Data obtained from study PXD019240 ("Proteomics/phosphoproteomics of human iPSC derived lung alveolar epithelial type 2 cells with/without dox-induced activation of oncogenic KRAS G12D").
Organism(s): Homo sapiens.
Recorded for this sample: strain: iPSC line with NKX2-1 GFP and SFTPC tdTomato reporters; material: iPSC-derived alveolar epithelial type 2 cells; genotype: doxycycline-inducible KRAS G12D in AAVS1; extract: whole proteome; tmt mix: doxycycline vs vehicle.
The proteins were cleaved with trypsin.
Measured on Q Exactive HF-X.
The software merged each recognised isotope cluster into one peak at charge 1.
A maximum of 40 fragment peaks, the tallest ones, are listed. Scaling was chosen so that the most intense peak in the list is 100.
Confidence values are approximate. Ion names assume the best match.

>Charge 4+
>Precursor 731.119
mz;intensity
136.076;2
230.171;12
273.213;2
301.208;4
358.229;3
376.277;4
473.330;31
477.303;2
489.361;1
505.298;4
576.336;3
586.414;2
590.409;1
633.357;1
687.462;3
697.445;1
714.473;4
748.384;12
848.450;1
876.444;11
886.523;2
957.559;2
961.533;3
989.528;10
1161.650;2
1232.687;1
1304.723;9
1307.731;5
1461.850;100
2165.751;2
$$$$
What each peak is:
m/z 376.277: y1
m/z 489.361: y2
m/z 590.409: y3
m/z 687.462: y4
m/z 136.076: Imm-Y
m/z 230.171: cleaved tag
Possible sequences:
  VDC[+57.0215]TANTNTC[+57.0215]NK[+229.1629]YGVSGYPTLK[+229.1629] 60%
Observed mass: 2920.447 Da